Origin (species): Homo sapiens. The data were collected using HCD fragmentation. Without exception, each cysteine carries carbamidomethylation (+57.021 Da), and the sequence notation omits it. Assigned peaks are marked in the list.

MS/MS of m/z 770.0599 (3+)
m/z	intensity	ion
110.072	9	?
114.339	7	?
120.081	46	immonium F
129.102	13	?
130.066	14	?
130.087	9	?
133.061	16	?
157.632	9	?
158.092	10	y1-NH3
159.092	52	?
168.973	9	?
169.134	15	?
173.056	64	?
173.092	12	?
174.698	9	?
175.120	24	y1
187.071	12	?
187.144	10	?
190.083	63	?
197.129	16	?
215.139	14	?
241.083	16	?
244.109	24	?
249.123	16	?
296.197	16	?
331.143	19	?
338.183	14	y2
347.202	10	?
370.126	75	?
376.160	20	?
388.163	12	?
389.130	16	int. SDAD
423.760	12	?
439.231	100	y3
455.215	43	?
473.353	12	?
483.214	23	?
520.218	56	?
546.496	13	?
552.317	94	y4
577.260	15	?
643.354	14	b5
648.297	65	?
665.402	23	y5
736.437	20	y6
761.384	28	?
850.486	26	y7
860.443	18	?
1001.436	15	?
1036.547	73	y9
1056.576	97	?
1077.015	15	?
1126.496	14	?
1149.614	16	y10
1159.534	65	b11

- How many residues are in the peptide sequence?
  Number of residues: 21.

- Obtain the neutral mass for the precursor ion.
  With 1.00728 as the proton mass, (m/z − 1.00728) × 3 = 2307.158 Da.

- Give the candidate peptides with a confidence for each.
  - RFPLEGASDADIGENALLTYR (99%)